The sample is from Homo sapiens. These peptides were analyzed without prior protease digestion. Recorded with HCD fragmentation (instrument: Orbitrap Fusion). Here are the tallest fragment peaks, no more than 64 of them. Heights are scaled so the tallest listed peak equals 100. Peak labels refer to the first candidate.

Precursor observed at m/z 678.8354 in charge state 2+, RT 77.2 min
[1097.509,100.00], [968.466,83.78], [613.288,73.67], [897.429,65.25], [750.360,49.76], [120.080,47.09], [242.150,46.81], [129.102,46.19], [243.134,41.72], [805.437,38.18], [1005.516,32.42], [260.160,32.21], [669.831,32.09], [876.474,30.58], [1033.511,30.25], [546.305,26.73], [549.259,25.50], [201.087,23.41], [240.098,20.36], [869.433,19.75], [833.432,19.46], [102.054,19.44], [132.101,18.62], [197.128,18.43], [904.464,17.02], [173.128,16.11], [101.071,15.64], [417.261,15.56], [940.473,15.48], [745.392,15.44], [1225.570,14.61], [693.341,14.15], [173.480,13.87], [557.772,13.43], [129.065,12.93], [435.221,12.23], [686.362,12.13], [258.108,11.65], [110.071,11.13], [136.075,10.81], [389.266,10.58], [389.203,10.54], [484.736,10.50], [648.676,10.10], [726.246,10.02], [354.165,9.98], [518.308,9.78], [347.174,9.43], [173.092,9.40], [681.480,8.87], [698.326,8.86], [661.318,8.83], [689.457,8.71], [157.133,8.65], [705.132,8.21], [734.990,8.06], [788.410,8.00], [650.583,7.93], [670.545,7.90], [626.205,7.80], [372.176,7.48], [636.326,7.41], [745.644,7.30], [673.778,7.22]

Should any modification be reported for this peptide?
Affirmative: oxidation on M5.

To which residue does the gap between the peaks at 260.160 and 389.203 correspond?
It works out to 129.043, which fits glutamate (E) (residue mass 129.043).

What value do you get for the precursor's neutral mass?
Multiplying (m/z − 1.00728) by 2 gives a neutral mass of 1355.656 Da.

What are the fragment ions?
y(1) +L = 132.101, y(2) +Q = 260.160, y(3) +E = 389.203, b(3) +RLF = 417.261, b(4) +E = 546.305, b(5) +M(ox) = 693.341, b(5)^2 = 347.174, b(6) +G = 750.360, b(7) +F = 897.429, b(8) +A = 968.466, b(8)^2 = 484.736, b(9) +E = 1097.509, b(9)^2 = 549.259, b(10) +Q = 1225.570, b(10)^2 = 613.288, y(2)-H2O = 242.150, y(2)-NH3 = 243.134, y(3)-NH3 = 372.176, b(6)-CH4SO = 686.362, b(7)-CH4SO = 833.432, b(8)-CH4SO = 904.464, b(9)-CH4SO = 1033.511, a(3) = 389.266, a(4) = 518.308, a(7) = 869.433, a(8) = 940.473, parent-H2O^2 = 669.831, AE-CO internal = 173.092, AE internal = 201.087, EQ-H2O internal = 240.098, EQ internal = 258.108, imm Q = 101.071, imm E = 102.054, imm F = 120.080

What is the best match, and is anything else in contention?
  RLFEM(ox)GFAEQL, probability 99%